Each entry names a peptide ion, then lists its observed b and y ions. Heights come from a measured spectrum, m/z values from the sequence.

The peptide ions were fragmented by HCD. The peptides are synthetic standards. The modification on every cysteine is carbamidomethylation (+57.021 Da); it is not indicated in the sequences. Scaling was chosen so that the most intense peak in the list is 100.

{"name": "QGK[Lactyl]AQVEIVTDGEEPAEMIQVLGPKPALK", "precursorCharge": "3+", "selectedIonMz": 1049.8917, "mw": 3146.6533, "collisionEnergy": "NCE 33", "mz_array": [147.11,186.09,260.20,331.23,386.20,428.29,457.24,463.75,525.84,556.38,582.38,585.30,647.90,653.43,684.37,710.46,712.42,796.47,813.41,823.54,860.99,922.61,925.51,926.49,954.02,1011.53,1025.56,1050.67,1062.06,1111.59,1126.61,1163.75,1168.13,1232.65,1282.19,1294.79,1381.74,1423.83,1427.70,1494.87,1556.74,1591.92,1720.97,1907.03], "intensity_array": [12,7,8,3,56,71,36,3,3,4,4,14,4,34,13,100,3,47,19,67,10,35,3,27,17,11,18,43,30,21,6,35,11,17,12,35,7,19,3,10,12,98,15,7], "label": ["y1","b2","y2","y3","b3","y4","b4","b8++","y10++","y5","y11++","b5","y12++","y6","b6","y7","y13++","y15++","b7","y8","y16++","y9","y17++","b8","y18++","y19++","b9","y10","y20++","y21++","b10","y11","y22++","y23++","y24++","y12","y26++","y13","b13","y14","b14","y15","y16","y18"]}

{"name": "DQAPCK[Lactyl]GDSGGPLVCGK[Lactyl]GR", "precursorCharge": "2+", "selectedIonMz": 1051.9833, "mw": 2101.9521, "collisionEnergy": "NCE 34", "mz_array": [175.12,232.14,244.09,315.13,489.28,1015.54,1072.56,1331.64], "intensity_array": [65,55,100,31,56,85,55,32], "label": ["y1","y2","b2","b3","y4","y9","y10","y13"]}

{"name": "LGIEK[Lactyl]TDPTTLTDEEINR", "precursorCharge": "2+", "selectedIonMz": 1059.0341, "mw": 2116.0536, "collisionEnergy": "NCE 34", "mz_array": [171.11,175.12,284.20,289.16,402.25,413.24,531.29,613.36,621.33,644.82,660.33,714.40,775.36,829.43,876.41,989.49,1090.54,1191.59,1288.64,1403.66,1504.71,1704.83,1833.87], "intensity_array": [5,7,7,5,8,8,7,5,3,2,25,1,7,4,14,11,11,7,100,20,22,5,2], "label": ["b2","y1","b3","y2","y3","b4","y4","b5","b11++","y11++","y5","b6","y6","b7","y7","y8","y9","y10","y11","y12","y13","y14","y15"]}

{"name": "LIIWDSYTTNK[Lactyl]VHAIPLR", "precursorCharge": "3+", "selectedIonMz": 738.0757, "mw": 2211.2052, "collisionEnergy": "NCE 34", "mz_array": [175.12,227.18,288.20,340.26,353.72,385.26,498.34,503.31,526.34,560.34,569.38,610.86,661.38,706.44,742.91,786.43,805.50,843.94,936.98,993.53,1005.62,1119.66,1220.71,1321.76,1484.82,1571.85,1686.88], "intensity_array": [27,94,4,9,3,100,27,7,3,6,35,10,19,68,11,17,38,19,15,5,18,25,28,30,6,7,7], "label": ["y1","b2","y2","b3","y6++","y3","y4","y8++","b4","y9++","y5","y10++","y11++","y6","y12++","y13++","y7","y14++","y15++","y16++","y8","y9","y10","y11","y12","y13","y14"]}

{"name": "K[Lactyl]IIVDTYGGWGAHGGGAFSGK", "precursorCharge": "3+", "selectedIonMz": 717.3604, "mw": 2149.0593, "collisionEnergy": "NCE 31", "mz_array": [147.11,204.13,291.17,312.16,314.21,321.20,340.67,427.29,438.23,453.25,473.23,526.36,566.27,594.78,603.31,623.29,641.39,680.34,704.82,742.43,755.35,764.38,812.86,817.40,862.39,888.43,905.50,918.94,945.45,962.52,1019.54,1131.53,1188.55,1245.58,1262.64,1408.64,1509.69,1624.71,1723.78], "intensity_array": [32,21,20,6,100,1,2,33,21,1,25,2,31,5,1,37,1,46,18,1,28,2,36,35,33,10,43,38,26,1,2,10,10,32,1,5,1,2,1], "label": ["y1","y2","y3","y7++","b2","b5++","y8++","b3","y4","b7++","y11++","b4","y12++","y13++","b10++","y14++","b5","y8","y15++","b6","y16++","b14++","y17++","y9","y18++","y10","b7","y19++","y11","b8","b9","y12","y13","y14","b11","y15","y16","y17","y18"]}

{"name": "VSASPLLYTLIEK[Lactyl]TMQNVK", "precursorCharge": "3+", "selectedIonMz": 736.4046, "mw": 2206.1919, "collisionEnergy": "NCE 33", "mz_array": [147.11,187.11,246.18,258.14,360.22,442.23,488.28,619.32,668.40,720.37,770.41,831.46,920.49,1049.53,1162.61,1275.70,1376.75,1539.81], "intensity_array": [71,30,14,33,38,9,22,33,17,69,9,11,41,81,45,100,13,11], "label": ["y1","b2","y2","b3","y3","b5","y4","y5","b7","y6","y12++","b8","y7","y8","y9","y10","y11","y12"]}

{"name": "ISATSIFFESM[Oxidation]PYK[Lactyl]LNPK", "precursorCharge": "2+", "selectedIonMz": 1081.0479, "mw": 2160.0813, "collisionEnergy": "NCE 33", "mz_array": [147.11,201.12,244.17,272.16,358.21,373.21,460.24,471.29,573.32,671.41,931.52,1165.59,1294.63,1441.70,1588.77], "intensity_array": [29,19,62,9,40,16,17,25,8,27,100,29,27,37,34], "label": ["y1","b2","y2","b3","y3","b4","b5","y4","b6","y5","y7","y9","y10","y11","y12"]}

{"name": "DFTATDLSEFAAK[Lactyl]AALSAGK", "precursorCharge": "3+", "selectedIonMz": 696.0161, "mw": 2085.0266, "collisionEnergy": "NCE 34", "mz_array": [138.09,147.11,204.13,263.10,275.17,362.20,364.15,475.29,536.24,546.32,617.36,817.48,888.51,959.55,1322.70], "intensity_array": [14,16,36,45,26,59,37,28,14,56,100,46,92,23,16], "label": ["y3++","y1","y2","b2","y3","y4","b3","y5","b5","y6","y7","y8","y9","y10","y13"]}